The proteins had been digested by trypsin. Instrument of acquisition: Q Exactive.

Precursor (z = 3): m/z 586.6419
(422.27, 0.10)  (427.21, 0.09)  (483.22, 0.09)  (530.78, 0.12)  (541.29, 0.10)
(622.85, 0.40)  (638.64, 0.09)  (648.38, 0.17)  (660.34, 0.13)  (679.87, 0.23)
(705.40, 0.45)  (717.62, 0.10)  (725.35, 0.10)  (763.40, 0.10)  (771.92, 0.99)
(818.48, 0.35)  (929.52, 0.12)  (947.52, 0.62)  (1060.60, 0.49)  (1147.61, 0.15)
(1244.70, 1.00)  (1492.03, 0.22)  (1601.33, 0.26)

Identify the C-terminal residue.
Lysine, i.e. K.

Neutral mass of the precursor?
The calculation (m/z − 1.00728) × 3 returns 1756.904 Da.

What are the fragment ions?
  422.27 y3
  483.22 int PSNPS
  622.85 y11^2
  648.38 y5
  679.87 y12^2
  705.40 y6
  763.40 y14-17^2
  771.92 y14^2
  818.48 y7
  929.52 y8-18
  947.52 y8
  1060.60 y9
  1244.70 y11

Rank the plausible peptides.
1) TNPSNPSIELGPEFKK	firm

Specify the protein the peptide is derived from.
UTP--glucose-1-phosphate uridylyltransferase 2 (UGP2, Q9M9P3), residues 387 to 402 (shared; other genes: 3).

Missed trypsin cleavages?
Missed after K15; count 1.

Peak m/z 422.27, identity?
mz=422.27; ion=y3; description=the last 3 residues (FKK), charge 1+